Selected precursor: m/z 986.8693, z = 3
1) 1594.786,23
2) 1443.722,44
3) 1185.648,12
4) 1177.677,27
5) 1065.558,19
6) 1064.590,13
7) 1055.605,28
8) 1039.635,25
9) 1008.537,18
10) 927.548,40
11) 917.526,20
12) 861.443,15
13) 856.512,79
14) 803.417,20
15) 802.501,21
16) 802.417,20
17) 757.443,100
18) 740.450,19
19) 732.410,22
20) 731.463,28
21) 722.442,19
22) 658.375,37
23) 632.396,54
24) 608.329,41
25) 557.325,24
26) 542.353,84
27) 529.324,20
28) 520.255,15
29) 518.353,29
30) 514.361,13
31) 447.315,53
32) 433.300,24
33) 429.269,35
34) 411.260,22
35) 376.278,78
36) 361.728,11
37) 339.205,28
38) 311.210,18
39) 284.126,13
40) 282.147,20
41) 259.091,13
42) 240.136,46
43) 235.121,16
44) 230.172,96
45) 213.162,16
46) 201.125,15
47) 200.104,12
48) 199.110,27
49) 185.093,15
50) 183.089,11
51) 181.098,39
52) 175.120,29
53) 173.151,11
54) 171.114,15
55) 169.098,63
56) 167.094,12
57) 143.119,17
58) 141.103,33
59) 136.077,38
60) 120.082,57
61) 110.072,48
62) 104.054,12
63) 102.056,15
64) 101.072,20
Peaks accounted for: imm Q 101.07, imm E 102.06, imm F 120.08, internal PA-CO 141.10, internal VA-CO 143.12, internal PA 169.10, internal VA 171.11, internal AQ 200.10, internal VT 201.13, internal VI 213.16, cleaved tag 230.17, internal PAA 240.14, internal DPA 284.13, internal PAAV 339.21, y1 376.28, y2 447.32, y3 518.35, a3 529.32, b3 557.33, y4 632.40, b4 658.38, y5 731.46, b5 757.44, y6 802.50, b6 856.51, y7 917.53, b7 927.55, b8 1055.61, y8 1064.59, y9 1177.68, b12 1443.72, b14-NH3 1594.79
Proposed sequence: [TMT6plex]-NNVTVVAQESGDPAAVIFDAVNAAK[TMT6plex], probability 0.99
Formula: C124[13C]8H214N32[15N]2O42; Monoisotopic mass: 2957.5864 Da; Intensity explained: 61%; Backbone bonds with an ion: 16 of 24; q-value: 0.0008; Protein: Signal recognition particle receptor FtsY (ftsY, Q0KEQ7); Species: Cupriavidus necator; Neutral mass: 2957.586 Da; Residues whose order the peaks leave open: N1-V3, E9-D12, P13-V16

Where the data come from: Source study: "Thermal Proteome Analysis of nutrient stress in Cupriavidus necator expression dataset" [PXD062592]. Sample: Cupriavidus necator H16. Protein digestion was performed with trypsin. Instrument used: Q Exactive. Fragments with a clear isotope pattern were recalculated as singly charged ions.